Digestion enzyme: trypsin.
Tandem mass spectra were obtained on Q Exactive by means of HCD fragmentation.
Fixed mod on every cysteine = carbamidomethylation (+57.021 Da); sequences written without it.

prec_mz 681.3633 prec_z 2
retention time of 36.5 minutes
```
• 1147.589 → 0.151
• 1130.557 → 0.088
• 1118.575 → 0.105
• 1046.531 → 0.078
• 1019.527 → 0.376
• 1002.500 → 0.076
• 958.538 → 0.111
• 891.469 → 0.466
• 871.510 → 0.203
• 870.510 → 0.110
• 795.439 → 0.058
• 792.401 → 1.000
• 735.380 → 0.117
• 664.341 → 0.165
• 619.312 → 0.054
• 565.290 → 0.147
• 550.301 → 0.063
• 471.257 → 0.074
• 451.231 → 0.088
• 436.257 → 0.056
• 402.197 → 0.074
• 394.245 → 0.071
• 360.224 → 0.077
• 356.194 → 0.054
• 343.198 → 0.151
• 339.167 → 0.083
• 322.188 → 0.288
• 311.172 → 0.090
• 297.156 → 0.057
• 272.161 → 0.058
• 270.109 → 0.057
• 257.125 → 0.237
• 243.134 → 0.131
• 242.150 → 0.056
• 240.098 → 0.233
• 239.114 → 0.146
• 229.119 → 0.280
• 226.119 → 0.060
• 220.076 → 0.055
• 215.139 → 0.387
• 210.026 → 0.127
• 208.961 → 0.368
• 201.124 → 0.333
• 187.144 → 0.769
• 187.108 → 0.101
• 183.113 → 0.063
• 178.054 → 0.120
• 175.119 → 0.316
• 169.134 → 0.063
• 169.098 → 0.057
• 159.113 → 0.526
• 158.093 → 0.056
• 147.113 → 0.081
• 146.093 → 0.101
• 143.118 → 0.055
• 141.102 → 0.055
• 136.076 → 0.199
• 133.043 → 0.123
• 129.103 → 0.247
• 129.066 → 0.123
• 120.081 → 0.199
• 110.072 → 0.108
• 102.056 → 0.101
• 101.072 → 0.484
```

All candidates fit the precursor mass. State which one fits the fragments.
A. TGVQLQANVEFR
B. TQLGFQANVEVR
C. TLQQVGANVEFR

Selected: C, TLQQVGANVEFR. The number of matched b and y ions is 6 for A, 3 for B and 13 for C.

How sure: secure
Peak assignments: 792.401 -> y7, 187.144 -> a2, 101.072 -> immonium Q, 891.469 -> y8, 215.139 -> b2, 1019.527 -> y9, 201.124 -> int VE-28, 175.119 -> y1, 322.188 -> y2, 229.119 -> int VE, 257.125 -> int QQ, 120.081 -> immonium F, 664.341 -> y5, 1147.589 -> y10, 343.198 -> b3, 565.290 -> y10-18^2, 129.066 -> int GA, 735.380 -> y6, 102.056 -> immonium E, 451.231 -> y3, 1130.557 -> y10-17, 1002.500 -> y9-17, 471.257 -> b4, 550.301 -> y4, 242.150 -> int LQ, 158.093 -> y1-17, 356.194 -> int QQV